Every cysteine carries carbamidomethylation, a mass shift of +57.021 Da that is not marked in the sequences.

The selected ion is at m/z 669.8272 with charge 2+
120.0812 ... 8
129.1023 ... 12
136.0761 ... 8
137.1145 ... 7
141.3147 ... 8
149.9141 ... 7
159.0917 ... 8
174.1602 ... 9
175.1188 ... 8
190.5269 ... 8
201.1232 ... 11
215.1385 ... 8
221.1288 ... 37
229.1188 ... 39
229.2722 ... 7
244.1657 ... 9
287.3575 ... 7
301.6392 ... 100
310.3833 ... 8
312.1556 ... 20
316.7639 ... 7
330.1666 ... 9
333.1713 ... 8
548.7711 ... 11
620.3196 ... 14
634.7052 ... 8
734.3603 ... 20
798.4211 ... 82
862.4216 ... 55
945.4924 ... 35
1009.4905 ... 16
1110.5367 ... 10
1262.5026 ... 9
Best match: LDTFGANAM[+15.9949]NLR
How sure: secure
Mass error: +0.0 ppm
Backbone bonds with an ion: 6 of 11
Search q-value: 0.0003
Protein: Apolipoprotein A-I L homeolog precursor (apoa1.L, Q7ZYS5)
Protein positions: 73-84
Species: Xenopus laevis
Precursor neutral mass: 1337.640 Da
Fragment ions: y8-CH4SO 798.4211, y8 862.4216, b2 229.1188, y9-CH4SO 945.4924, y6 734.3603, b3-H2O 312.1556, y9 1009.4905, y5 620.3196, a2 201.1232, y10 1110.5367, b3 330.1666, y1 175.1188, imm. F 120.0812

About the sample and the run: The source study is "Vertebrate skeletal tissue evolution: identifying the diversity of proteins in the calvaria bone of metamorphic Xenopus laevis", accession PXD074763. organism=Xenopus laevis. Conditions of this sample: material: calvaria bone (frontoparietal); time: stage NF60 (metamorphic tadpole). Peptides were generated by digestion with trypsin. Spectra were acquired on Q Exactive HF-X. The peak lists were processed by MaxQuant, which moves fragments of known charge to their 1+ m/z.